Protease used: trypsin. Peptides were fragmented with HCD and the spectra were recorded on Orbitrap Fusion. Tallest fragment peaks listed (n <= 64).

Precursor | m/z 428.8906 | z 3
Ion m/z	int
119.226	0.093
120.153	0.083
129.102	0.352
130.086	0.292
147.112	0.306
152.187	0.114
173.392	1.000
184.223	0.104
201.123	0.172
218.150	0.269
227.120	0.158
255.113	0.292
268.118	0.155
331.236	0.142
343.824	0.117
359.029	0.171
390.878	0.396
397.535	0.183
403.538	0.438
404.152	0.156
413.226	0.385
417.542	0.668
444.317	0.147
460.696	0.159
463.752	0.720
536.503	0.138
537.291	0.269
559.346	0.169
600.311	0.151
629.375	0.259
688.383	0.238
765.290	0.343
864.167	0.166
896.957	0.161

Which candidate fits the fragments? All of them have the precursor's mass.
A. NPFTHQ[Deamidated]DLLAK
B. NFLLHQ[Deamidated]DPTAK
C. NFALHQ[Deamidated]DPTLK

Option A.

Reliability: 0.99
Identified fragments:
129.102,y1-H2O
130.086,y1-NH3
147.112,y1
201.123,y2-NH3
218.150,y2
331.236,y3
390.878,y10+++
413.226,y7++
444.317,y4
463.752,y8++
537.291,y9++
559.346,y5
688.383,y6